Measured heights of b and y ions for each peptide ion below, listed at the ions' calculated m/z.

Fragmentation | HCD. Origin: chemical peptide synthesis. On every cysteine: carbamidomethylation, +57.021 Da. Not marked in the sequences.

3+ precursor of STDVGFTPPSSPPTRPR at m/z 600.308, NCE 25
189.087	7	b2
304.114	23	b3
403.182	7	b4
460.204	3	b5
497.775	2	y9^2+
546.301	45	y10^2+
596.825	31	y11^2+
607.272	2	b6
670.359	21	y12^2+
698.870	100	y13^2+
708.320	2	b7
748.404	15	y14^2+
805.918	23	y15^2+

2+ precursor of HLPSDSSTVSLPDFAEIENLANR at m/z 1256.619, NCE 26
251.150	69	b2
550.262	25	b5
587.326	6	y5
716.369	12	y6
829.453	12	y7
924.442	19	b9
1011.474	6	b10
1124.558	31	b11
1131.548	100	y21^2+
1176.601	19	y10
1188.090	12	y22^2+
1336.638	12	b13
1388.680	88	y12
1501.765	12	y13
1588.797	31	y14
1687.865	6	y15
1962.977	6	y18

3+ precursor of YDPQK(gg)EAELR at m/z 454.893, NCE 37
175.119	45	y1
279.098	30	b2
288.203	100	y2
376.150	1	b3
417.246	36	y3
430.235	2	y6^2+
488.283	83	y4
494.265	1	y7^2+
504.209	3	b4
542.791	23	y8^2+
600.304	7	y9^2+
617.325	80	y5
859.463	49	y6
987.522	27	y7

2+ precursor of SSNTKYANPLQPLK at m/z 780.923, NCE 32
147.113	20	y1
175.071	5	b2
260.197	12	y2
289.114	5	b3
357.250	100	y3
390.162	17	b4
433.704	2	b8^2+
482.230	7	b9^2+
485.308	6	y4
518.257	4	b5
586.345	5	y10^2+
598.392	2	y5
602.801	2	b11^2+
636.869	3	y11^2+
681.320	13	b6
693.891	5	y12^2+
695.445	27	y6
737.407	3	y13^2+
752.357	10	b7
809.488	12	y7
866.400	28	b8
880.525	22	y8
963.453	2	b9
1043.588	43	y9
1076.537	9	b10
1171.683	13	y10
1204.596	16	b11
1272.731	5	y11

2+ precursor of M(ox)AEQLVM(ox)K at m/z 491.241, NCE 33
147.113	42	y1
219.080	53	b2
294.148	100	y2
348.122	34	b3
382.205	4	y6^2+
393.217	54	y3
417.723	6	y7^2+
476.181	16	b4
506.301	31	y4
589.265	15	b5
634.359	26	y5
688.333	6	b6
763.402	38	y6
834.439	20	y7

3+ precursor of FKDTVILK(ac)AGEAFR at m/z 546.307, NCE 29
175.119	6	y1
276.171	3	b2
322.187	4	y2
391.198	3	b3
393.224	15	y3
410.719	12	y7^2+
467.261	8	y8^2+
492.245	2	b4
494.297	3	b8^2+
522.267	9	y4
579.289	84	y5
591.314	19	b5
650.326	100	y6
704.398	24	b6
745.422	2	y13^2+
817.482	17	b7
820.431	31	y7
933.515	13	y8
987.587	3	b8

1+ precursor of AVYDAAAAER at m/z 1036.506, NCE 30
175.119	42	y1
375.199	5	y3
446.236	6	y4
449.203	7	b4
520.240	10	b5
588.310	100	y6
591.277	15	b6
662.314	9	b7
733.352	7	b8